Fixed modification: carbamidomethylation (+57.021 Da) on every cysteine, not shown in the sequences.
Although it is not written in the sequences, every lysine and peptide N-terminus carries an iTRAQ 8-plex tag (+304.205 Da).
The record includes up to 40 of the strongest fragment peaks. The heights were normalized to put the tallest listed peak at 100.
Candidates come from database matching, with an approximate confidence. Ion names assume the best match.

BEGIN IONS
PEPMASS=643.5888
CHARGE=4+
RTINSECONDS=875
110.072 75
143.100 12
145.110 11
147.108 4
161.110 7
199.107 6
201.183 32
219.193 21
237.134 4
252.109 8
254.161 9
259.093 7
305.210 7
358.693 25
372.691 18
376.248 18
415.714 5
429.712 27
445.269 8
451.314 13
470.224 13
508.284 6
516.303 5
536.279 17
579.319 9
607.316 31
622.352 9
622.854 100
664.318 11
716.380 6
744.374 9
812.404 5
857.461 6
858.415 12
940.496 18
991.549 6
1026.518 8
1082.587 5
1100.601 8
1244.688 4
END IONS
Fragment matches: 451.314 [y1], 991.549 [y5], 622.854 [y7++], 857.461 [y12++], 376.248 [b1], 536.279 [b2], 607.316 [b3], 744.374 [b4], 372.691 [b4++], 858.415 [b5], 429.712 [b5++], 664.318 [b10++], 508.284 [a2], 579.319 [a3], 716.380 [a4], 199.107 [internal-PT], 252.109 [internal-HN], 254.161 [internal-PR], 470.224 [internal-PTGVD], 110.072 [imm. H], 305.210 [tag ion]
Match: ACAHNPTGVDPRPEQWK (99%)
Formula: C98[13C]14H175N33[15N]2O32S
Theoretical neutral mass: 2570.3273 Da
Matched intensity: 67%
Bonds covered: 8 of 16
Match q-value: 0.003
Protein match: Aspartate aminotransferase (GOT2, A0A7R5U4W7)
Protein's organism: Ctenopharyngodon idella
Cleavage: one end was not made by the enzyme
Order not shown by the fragments: P6-D10, P11-R12, P13-W16

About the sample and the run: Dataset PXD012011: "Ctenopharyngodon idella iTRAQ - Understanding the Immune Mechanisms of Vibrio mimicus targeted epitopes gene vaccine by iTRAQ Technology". Biological source: Ctenopharyngodon idella. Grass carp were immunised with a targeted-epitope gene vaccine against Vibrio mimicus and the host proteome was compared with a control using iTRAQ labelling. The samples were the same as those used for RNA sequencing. Digested with trypsin. Instrument: Q Exactive.